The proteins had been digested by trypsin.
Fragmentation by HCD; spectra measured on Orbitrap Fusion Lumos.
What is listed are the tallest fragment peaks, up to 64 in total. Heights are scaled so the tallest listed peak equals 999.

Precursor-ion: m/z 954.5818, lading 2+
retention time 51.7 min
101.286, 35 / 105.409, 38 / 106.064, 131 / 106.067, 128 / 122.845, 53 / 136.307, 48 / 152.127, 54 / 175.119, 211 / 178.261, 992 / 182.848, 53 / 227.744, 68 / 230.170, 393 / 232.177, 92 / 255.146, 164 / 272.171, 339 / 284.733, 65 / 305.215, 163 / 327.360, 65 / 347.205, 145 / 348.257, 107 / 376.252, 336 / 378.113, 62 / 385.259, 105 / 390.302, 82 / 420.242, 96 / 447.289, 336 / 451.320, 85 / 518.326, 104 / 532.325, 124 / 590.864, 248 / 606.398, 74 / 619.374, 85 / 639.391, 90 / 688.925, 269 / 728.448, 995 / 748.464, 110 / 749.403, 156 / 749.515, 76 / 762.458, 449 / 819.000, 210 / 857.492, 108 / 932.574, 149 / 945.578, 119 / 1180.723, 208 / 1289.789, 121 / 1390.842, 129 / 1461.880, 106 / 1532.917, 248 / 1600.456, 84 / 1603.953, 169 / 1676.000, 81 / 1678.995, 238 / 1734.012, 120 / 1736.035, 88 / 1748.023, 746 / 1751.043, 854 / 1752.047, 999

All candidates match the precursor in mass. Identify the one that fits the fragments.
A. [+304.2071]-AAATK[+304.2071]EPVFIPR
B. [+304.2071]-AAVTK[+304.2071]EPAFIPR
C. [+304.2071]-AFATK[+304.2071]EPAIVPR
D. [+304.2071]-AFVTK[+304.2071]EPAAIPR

Candidate A, [+304.2071]-AAATK[+304.2071]EPVFIPR.

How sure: 99%
Fragment annotation:
175.119 y1
272.171 y2
385.259 y3
532.325 y4
728.448 y6
857.492 y7
1289.789 y8
1390.842 y9
1461.880 y10
1532.917 y11
376.252 b1
447.289 b2
518.326 b3
619.374 b4
1180.723 b6
590.864 b6(2+)
639.391 b7(2+)
688.925 b8(2+)
762.458 b9(2+)
819.000 b10(2+)
255.146 y2-NH3
420.242 y7-H2O(2+)
348.257 a1
945.578 p-H2O(2+)
305.215 intact tag